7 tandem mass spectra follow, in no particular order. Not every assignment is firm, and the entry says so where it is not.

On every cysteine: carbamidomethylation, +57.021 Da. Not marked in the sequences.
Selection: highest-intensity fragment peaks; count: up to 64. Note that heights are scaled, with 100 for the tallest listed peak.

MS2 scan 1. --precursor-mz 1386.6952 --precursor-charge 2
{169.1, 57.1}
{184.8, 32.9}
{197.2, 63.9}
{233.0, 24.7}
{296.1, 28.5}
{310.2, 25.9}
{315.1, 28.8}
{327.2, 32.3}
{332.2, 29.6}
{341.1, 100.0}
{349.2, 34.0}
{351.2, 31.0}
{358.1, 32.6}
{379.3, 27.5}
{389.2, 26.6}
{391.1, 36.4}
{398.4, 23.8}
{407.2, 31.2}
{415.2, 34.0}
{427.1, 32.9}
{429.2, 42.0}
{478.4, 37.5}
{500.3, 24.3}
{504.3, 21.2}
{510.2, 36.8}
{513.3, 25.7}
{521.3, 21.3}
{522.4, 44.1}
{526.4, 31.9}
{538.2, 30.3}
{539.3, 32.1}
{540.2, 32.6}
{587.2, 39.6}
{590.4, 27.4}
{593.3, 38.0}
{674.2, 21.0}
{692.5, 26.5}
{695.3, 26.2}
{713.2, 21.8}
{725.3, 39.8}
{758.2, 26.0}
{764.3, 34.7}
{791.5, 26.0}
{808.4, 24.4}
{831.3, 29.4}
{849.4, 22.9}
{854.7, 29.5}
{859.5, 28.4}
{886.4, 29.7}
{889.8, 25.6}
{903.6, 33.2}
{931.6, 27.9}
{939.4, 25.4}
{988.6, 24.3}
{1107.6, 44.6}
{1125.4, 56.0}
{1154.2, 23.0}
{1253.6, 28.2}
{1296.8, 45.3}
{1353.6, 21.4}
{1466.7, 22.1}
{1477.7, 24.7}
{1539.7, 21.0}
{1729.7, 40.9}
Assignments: [(349.2, "y3"), (478.4, "y4"), (692.5, "y6"), (1729.7, "y16"), (391.1, "b4"), (587.2, "b6"), (332.2, "y3-NH3"), (674.2, "y6-H2O")]
Proposed peptide: GGFEPVVMLLADAGYQPYATTIETTK
Confidence in the match: uncertain, 60%

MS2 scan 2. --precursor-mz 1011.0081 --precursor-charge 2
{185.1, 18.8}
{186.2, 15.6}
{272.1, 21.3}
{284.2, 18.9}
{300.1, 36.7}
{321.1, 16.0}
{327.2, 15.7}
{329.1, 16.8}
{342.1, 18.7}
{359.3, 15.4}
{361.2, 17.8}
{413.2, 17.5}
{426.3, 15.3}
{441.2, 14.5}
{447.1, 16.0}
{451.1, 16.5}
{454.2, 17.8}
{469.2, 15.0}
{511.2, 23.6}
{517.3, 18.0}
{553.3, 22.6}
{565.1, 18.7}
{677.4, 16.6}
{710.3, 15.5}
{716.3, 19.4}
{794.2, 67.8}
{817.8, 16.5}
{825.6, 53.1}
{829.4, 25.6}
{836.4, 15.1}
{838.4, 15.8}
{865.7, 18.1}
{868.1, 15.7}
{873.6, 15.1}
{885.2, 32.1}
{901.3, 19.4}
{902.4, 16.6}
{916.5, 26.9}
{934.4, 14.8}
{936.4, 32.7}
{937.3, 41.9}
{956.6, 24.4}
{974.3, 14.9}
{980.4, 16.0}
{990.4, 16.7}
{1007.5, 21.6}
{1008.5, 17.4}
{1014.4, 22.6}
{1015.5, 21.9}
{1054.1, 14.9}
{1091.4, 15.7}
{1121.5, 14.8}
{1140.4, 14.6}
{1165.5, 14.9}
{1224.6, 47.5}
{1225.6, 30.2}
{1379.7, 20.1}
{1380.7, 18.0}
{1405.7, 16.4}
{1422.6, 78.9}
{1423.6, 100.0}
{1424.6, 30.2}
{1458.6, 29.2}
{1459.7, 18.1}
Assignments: [(553.3, "y4"), (716.3, "y5"), (829.4, "y6"), (1014.4, "y8"), (1224.6, "y10"), (1422.6, "y12"), (300.1, "b3"), (1007.5, "b10"), (1121.5, "b11"), (1405.7, "y12-NH3"), (511.2, "b5-NH3"), (990.4, "b10-NH3"), (272.1, "a3"), (1008.5, "b10 13C"), (1225.6, "y10 13C")]
Proposed peptide: ADINNAPTPLNALYYSQR
Confidence in the match: probable, 90%

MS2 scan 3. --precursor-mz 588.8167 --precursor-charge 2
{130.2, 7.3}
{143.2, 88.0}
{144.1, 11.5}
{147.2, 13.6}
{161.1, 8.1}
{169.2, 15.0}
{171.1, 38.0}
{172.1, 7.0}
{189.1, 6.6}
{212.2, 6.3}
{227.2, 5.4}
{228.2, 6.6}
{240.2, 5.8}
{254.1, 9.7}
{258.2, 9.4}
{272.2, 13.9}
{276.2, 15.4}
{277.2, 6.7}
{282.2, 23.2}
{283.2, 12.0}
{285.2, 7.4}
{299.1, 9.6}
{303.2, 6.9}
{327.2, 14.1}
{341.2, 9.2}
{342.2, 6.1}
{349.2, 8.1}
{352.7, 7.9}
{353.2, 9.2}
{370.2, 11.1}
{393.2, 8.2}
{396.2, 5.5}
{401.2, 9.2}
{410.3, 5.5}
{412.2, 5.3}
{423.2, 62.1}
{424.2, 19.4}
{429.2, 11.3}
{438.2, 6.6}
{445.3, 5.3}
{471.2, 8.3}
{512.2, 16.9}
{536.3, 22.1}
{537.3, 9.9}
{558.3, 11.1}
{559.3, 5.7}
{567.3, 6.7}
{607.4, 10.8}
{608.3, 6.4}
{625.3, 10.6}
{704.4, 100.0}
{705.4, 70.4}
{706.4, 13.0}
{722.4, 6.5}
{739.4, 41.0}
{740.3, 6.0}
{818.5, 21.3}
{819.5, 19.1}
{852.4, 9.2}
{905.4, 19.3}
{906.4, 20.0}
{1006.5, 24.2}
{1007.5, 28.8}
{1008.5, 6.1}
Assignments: [(147.2, "y1"), (276.2, "y2"), (423.2, "y3"), (536.3, "y4"), (607.4, "y5"), (704.4, "y6"), (352.7, "y6^2"), (818.5, "y7"), (905.4, "y8"), (1006.5, "y9"), (171.1, "b2"), (272.2, "b3"), (258.2, "y2-H2O"), (254.1, "b3-H2O"), (341.2, "b4-H2O"), (143.2, "a2"), (445.3, "a5"), (424.2, "y3 13C"), (537.3, "y4 13C")]
Proposed peptide: GITSNPAIFEK
Confidence in the match: secure, 99%

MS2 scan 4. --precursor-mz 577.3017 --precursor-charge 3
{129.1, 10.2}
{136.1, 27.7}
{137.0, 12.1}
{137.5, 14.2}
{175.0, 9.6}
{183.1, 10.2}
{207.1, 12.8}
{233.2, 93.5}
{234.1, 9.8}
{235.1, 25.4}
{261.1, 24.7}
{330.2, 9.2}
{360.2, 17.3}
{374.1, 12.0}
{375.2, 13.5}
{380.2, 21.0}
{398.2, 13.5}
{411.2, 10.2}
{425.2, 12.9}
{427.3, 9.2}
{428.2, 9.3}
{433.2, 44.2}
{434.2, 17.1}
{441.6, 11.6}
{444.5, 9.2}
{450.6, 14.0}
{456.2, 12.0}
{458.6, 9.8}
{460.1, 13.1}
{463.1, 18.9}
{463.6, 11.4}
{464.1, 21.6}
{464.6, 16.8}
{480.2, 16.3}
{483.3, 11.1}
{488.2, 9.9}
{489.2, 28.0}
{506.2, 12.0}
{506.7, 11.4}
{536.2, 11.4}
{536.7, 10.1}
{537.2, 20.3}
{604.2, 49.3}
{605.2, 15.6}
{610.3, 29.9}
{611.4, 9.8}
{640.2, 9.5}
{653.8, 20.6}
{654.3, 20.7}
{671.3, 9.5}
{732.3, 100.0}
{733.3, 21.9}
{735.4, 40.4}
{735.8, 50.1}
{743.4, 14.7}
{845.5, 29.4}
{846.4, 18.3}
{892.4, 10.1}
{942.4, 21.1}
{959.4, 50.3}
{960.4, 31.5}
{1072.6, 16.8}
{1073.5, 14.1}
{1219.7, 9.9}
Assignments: [(175.0, "y1"), (360.2, "y3"), (489.2, "y4"), (604.2, "y5"), (732.3, "y6"), (845.5, "y7"), (959.4, "y8"), (480.2, "y8^2"), (1072.6, "y9"), (537.2, "y9^2"), (1219.7, "y10"), (610.3, "y10^2"), (654.3, "y11^2"), (735.8, "y12^2"), (261.1, "b2"), (942.4, "y8-NH3"), (233.2, "a2"), (743.4, "a6"), (136.1, "imm. Y"), (605.2, "y5 13C"), (733.3, "y6 13C"), (846.4, "y7 13C"), (960.4, "y8 13C"), (1073.5, "y9 13C")]
Proposed peptide: FLYSFLNIKDEQGR
Confidence in the match: secure, 99%

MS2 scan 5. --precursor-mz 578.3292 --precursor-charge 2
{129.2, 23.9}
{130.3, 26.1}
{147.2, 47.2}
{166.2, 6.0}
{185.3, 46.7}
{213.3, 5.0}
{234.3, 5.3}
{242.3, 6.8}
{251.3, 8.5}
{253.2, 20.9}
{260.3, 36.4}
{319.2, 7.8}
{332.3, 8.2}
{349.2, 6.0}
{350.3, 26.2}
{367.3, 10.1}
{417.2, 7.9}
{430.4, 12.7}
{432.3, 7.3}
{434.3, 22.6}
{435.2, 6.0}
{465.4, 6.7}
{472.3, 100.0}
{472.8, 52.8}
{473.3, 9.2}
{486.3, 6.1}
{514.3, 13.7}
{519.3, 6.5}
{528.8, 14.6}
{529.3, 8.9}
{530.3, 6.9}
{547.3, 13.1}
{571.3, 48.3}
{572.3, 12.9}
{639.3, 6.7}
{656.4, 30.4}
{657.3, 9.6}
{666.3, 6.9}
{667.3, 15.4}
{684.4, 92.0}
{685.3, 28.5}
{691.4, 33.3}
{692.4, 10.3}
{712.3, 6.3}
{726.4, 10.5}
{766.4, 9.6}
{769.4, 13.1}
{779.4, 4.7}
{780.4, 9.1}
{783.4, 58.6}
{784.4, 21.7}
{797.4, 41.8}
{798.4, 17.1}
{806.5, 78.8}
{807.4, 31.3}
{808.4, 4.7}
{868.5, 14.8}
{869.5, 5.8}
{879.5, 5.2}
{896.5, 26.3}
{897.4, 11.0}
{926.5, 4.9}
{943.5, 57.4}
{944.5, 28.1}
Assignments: [(147.2, "y1"), (260.3, "y2"), (430.4, "y4"), (691.4, "y6"), (806.5, "y7"), (943.5, "y8"), (472.3, "y8^2"), (528.8, "y9^2"), (213.3, "b2"), (350.3, "b3"), (465.4, "b4"), (726.4, "b6"), (783.4, "b7"), (896.5, "b8"), (129.2, "y1-H2O"), (242.3, "y2-H2O"), (926.5, "y8-NH3"), (332.3, "b3-H2O"), (766.4, "b7-NH3"), (879.5, "b8-NH3"), (185.3, "a2"), (868.5, "a8"), (692.4, "y6 13C"), (784.4, "b7 13C"), (807.4, "y7 13C"), (897.4, "b8 13C"), (944.5, "y8 13C")]
Proposed peptide: VIHDNFGIIK
Confidence in the match: secure, 99%

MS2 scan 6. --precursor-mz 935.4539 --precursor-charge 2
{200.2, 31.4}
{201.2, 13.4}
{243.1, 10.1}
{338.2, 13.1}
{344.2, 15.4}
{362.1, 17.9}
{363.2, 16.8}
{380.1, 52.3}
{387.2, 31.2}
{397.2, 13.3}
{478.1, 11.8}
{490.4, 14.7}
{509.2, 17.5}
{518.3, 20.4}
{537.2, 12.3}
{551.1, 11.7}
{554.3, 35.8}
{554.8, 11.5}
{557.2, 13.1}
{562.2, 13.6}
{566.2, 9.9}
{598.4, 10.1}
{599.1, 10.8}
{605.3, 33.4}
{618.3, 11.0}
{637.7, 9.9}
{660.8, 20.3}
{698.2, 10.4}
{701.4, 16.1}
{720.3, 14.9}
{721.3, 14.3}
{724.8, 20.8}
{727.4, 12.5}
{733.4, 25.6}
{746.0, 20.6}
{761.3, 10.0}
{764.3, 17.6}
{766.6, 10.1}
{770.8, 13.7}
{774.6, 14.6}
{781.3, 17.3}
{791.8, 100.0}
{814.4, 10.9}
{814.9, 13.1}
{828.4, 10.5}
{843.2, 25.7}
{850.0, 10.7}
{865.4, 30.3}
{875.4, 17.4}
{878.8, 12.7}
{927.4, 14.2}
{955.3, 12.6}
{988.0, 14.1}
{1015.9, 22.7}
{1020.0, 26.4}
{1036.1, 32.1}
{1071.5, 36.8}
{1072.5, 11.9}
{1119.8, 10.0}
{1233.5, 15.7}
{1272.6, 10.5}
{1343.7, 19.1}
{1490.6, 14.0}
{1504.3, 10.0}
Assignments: [(518.3, "y4"), (1071.5, "y9"), (1272.6, "y11"), (1343.7, "y12"), (1490.6, "y13"), (746.0, "y13^2"), (814.4, "y14^2"), (243.1, "b2"), (380.1, "b3"), (598.4, "b5"), (387.2, "y3-H2O"), (828.4, "y7-NH3"), (362.1, "b3-H2O"), (509.2, "b4-H2O"), (781.3, "b7-H2O"), (1072.5, "y9 13C")]
Proposed peptide: ELHFASNPENNVIEEK
Confidence in the match: probable, 90%

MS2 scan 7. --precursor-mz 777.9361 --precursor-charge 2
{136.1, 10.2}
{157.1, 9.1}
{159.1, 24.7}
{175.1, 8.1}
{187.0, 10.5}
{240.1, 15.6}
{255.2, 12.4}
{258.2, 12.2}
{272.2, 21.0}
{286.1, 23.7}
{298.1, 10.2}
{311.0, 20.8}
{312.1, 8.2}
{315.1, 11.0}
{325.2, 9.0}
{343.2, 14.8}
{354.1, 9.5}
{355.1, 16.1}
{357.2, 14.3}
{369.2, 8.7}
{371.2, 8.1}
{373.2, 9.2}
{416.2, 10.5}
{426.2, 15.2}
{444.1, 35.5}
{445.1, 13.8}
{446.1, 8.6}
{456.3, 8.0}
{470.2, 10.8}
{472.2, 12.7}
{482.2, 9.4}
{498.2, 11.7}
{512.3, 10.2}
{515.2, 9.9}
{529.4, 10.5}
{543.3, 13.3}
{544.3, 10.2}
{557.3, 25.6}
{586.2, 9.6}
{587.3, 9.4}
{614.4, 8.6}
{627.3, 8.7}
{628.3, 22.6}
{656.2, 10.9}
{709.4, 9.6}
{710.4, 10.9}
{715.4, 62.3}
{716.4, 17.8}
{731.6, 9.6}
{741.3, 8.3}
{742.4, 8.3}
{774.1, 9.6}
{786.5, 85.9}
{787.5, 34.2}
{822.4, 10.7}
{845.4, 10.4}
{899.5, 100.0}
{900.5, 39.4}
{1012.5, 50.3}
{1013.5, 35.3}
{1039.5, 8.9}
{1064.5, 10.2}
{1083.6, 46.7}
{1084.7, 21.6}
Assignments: [(175.1, "y1"), (272.2, "y2"), (343.2, "y3"), (456.3, "y4"), (557.3, "y5"), (628.3, "y6"), (715.4, "y7"), (786.5, "y8"), (899.5, "y9"), (1012.5, "y10"), (1083.6, "y11"), (157.1, "b2"), (286.1, "b3"), (472.2, "b4"), (543.3, "b5"), (656.2, "b6"), (325.2, "y3-H2O"), (822.4, "b8-H2O"), (258.2, "a3"), (444.1, "a4"), (515.2, "a5"), (159.1, "imm. W"), (716.4, "y7 13C"), (787.5, "y8 13C"), (900.5, "y9 13C"), (1013.5, "y10 13C"), (1084.7, "y11 13C")]
Proposed peptide: VGEWAILASATIAPR
Confidence in the match: secure, 99%

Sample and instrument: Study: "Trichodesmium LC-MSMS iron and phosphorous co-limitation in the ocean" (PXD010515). Material from Trichodesmium erythraeum IMS101 was analysed. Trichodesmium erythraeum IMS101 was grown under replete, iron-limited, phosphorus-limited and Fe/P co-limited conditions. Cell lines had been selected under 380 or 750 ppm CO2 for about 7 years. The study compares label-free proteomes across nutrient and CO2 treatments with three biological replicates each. Conditions of this sample: strain: IMS101. The proteins were cleaved with trypsin. Spectra from Orbitrap Fusion. Fragment m/z values are accurate only to about 0.5.